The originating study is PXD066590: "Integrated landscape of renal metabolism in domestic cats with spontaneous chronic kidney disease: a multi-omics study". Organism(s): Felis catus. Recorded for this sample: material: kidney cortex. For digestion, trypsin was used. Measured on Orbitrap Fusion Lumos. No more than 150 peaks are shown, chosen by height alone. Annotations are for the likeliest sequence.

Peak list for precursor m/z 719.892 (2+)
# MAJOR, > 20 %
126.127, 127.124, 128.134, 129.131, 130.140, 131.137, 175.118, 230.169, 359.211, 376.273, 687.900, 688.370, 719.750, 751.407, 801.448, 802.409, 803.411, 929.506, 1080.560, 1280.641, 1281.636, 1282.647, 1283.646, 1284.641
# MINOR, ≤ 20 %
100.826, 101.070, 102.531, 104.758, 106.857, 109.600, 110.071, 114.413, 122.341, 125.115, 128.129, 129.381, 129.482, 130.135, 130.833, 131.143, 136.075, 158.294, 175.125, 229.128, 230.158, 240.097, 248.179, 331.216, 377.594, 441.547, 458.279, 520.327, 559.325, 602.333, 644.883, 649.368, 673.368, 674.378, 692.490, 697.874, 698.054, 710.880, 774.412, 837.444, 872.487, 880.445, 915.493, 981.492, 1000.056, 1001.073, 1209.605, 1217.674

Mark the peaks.
131.137 = reporter, 130.140 = reporter, 126.127 = reporter, 127.124 = reporter, 230.169 = cleaved tag, 129.131 = reporter, 128.134 = reporter, 929.506 = b7, 688.370 = b4, 359.211 = b1, 175.118 = y1, 801.448 = b5, 751.407 = y7, 1080.560 = y10, 981.492 = y9, 331.216 = a1, 872.487 = b6, 136.075 = Y immonium, 458.279 = b2, 710.880 = parent-H2O 2+, 880.445 = y8, 559.325 = b3, 229.128 = y2-NH3, 130.135 = reporter, 131.143 = reporter, 128.129 = reporter

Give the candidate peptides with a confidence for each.
[TMT6plex]-EVTELAGYTAR (99%)
Likely interfering peptide: [TMT6plex]-AVSDAELQEM[Oxidation]STEGSK[TMT6plex] (3+), giving 376.273 = y1, 520.327 = y3, 602.333 = b4, 649.368 = y4, 673.368 = b5, 802.409 = b6, 837.444 = y6, 915.493 = b7